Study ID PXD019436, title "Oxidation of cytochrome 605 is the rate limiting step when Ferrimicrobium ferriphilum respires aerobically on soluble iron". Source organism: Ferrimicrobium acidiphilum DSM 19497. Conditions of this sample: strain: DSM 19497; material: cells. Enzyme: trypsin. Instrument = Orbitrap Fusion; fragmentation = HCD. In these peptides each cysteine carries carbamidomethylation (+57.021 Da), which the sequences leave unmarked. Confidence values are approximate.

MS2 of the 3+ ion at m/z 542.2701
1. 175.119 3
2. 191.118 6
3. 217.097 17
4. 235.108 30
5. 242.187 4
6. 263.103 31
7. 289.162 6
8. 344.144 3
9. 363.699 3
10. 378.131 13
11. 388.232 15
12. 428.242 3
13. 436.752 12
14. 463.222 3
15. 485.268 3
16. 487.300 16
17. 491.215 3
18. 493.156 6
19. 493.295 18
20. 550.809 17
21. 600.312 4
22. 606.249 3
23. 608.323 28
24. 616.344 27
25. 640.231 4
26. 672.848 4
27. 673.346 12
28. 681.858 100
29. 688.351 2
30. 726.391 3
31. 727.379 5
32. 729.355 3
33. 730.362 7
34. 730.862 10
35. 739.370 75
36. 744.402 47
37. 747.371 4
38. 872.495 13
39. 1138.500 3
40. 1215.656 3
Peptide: FDFDDLKQEVVNR
ID confidence: 99%
Modifications: none
Elemental formula: C72H109N19O24
Matched intensity: 91%
Bonds covered: 12 of 12
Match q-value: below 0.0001
From protein: Uncharacterized protein (FEAC_02510, A0A0D8FY44)
Species: Ferrimicrobium acidiphilum
Observed mass: 1623.788 Da
Peptide ends: one end was not made by the enzyme
Order not fixed by the main ion series: none
Fragment annotation:
  175.119 y1
  235.108 a2
  242.187 int. LK
  263.103 b2
  289.162 y2
  344.144 int. DDL
  363.699 y6-18^2
  378.131 int. DFD
  388.232 y3
  428.242 y7-17^2
  436.752 y7^2
  487.300 y4
  491.215 int. FDDL
  493.156 int. DFDD
  493.295 y8^2
  550.809 y9^2
  608.323 y10^2
  616.344 y5
  640.231 b5
  672.848 y11-18^2
  673.346 y11-17^2
  681.858 y11^2
  726.391 y6-18
  727.379 y6-17
  730.362 y12-18^2
  730.862 y12-17^2
  739.370 y12^2
  744.402 y6
  872.495 y7
  1138.500 b9